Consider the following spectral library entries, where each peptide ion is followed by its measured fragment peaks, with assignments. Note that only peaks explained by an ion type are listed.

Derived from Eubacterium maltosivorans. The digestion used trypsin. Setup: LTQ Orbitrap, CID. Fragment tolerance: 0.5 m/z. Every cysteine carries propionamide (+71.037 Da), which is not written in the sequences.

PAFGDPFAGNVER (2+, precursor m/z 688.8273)
Masse 889.6 Int. 100 = y8
Masse 488.2 Int. 37 = b5
Masse 679.6 Int. 28 = p-H2O++
Masse 890.6 Int. 18 = y8 M+1
Masse 574.4 Int. 14 = y5
Masse 1061.6 Int. 13 = y10
Masse 645.4 Int. 12 = y6
Masse 1208.4 Int. 9 = y11
Masse 1062.7 Int. 6 = y10 M+1
Masse 489.3 Int. 5 = b5 M+1
Masse 1209.4 Int. 5 = y11 M+1
Masse 316.3 Int. 3 = b3
Masse 732.3 Int. 2 = b7
Probability correct: 99%

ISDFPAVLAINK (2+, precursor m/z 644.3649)
Masse 825.7 Int. 100 = y8
Masse 730.1 Int. 60 = b7
Masse 558.0 Int. 41 = y5
Masse 843.3 Int. 29 = b8
Masse 445.0 Int. 26 = y4 or b4-H2O
Masse 631.0 Int. 24 = b6
Masse 635.1 Int. 20 = p-H2O++
Masse 1087.4 Int. 19 = y10
Masse 914.4 Int. 12 = b9
Probability correct: 99%